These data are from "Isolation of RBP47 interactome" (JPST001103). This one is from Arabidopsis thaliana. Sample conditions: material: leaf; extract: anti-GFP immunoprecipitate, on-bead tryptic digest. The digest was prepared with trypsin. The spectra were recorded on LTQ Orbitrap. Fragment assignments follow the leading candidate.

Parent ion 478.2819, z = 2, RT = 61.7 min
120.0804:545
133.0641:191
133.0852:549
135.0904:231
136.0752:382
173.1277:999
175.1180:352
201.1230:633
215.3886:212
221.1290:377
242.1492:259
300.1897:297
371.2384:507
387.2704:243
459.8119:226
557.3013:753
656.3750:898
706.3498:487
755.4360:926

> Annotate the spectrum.
175.1180 → y1
371.2384 → y3
557.3013 → y5
656.3750 → y6
755.4360 → y7
201.1230 → b2
300.1897 → b3
173.1277 → a2

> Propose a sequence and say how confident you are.
SLVVADVPR
Confidence in the match: 0.99
Close rivals: none close

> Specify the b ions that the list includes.
b2 and b3.